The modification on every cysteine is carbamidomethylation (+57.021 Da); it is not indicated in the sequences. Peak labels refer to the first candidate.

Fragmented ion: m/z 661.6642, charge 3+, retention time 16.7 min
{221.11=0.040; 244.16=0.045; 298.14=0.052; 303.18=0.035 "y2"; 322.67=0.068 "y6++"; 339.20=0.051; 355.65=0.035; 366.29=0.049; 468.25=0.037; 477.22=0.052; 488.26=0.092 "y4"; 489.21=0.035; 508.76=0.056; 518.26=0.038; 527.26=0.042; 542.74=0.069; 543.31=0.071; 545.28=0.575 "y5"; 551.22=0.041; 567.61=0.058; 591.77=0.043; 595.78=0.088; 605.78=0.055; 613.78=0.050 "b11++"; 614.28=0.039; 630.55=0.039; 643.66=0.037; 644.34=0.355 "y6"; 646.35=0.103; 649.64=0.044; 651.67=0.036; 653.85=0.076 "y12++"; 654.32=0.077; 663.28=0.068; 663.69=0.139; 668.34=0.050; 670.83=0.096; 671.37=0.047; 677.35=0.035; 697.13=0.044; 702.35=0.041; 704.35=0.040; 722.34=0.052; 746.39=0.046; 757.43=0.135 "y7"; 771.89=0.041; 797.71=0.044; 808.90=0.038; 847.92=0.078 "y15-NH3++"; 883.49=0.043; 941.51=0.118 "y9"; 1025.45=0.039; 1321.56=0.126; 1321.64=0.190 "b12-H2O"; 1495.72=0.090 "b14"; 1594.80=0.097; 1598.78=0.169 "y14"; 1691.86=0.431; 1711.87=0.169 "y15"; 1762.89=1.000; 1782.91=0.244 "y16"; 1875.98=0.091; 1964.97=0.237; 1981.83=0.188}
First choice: EAALYEHIDPSLVGNAQR, confident, 99%
Modified residues: none
Monoisotopic mass: 1981.9858 Da
Error: -7.5 ppm
Matched intensity: 36%
Bonds covered: 10 of 17
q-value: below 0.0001
Protein: Citramalate synthase (Amuc_2039, B2UP78)
Position in protein: 312-329
Neutral mass: 1981.971 Da

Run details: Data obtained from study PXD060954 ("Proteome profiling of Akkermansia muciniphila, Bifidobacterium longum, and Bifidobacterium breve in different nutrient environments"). The analysed material came from Akkermansia muciniphila ATCC BAA-835. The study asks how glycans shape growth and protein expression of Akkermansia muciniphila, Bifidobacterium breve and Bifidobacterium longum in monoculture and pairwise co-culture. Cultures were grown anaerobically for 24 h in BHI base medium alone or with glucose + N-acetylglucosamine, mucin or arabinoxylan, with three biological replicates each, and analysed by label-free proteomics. Protein cleavage by trypsin. The instrument was timsTOF Pro.